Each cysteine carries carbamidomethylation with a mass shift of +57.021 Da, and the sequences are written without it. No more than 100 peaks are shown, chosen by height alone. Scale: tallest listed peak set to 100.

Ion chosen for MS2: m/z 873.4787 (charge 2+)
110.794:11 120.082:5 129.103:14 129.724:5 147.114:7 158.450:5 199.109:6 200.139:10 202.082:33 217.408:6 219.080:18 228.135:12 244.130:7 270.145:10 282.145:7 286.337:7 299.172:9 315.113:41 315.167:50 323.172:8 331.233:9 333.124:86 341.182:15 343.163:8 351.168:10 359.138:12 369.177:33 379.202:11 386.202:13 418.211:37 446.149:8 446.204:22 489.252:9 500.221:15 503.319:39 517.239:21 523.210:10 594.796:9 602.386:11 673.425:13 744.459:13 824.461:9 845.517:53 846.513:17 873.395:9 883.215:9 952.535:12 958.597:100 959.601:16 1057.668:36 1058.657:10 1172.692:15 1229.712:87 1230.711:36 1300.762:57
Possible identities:
  MSNLAGDVITAAVTAAIK 99%
PTMs: none
Chemical formula: C75H132N20O25S
Precursor error: +2.0 ppm
Cleavages seen: 14 of 17
Source protein: Reticulophagy regulator 1 (RETREG1, Q9H6L5)
Location: 409-426
Precursor neutral mass: 1744.943 Da
Order not fixed by the main ion series: M1-S2, T14-A15, A16-I17
Annotation: 958.597 y10+ | 1229.712 y13+ | 333.124 b3+ | 1300.762 y14+ | 845.517 y9+ | 315.167 internal SNL | 315.113 b3-H2O+ | 503.319 y5+ | 418.211 a4+ | 1230.711 y13+ M+1 | 1057.668 y11+ | 202.082 internal SN | 446.204 b4+ | 517.239 b5+ | 219.080 b2+ | 846.513 y9+ M+1 | 959.601 y10+ M+1 | 1172.692 y12+ | 500.221 b5-NH3+ | 129.103 y1-H2O+ | 673.425 y7+ | 744.459 y8+ | 386.202 internal SNLA | 228.135 internal NL | 602.386 y6+ | 200.139 internal NL-CO | 489.252 a5+ | 299.172 internal NLA | 331.233 y3+ | 343.163 internal AGDV | 244.130 internal TAA | 147.114 y1+

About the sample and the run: The biological source of the sample is Homo sapiens. Method used for fragmentation: HCD.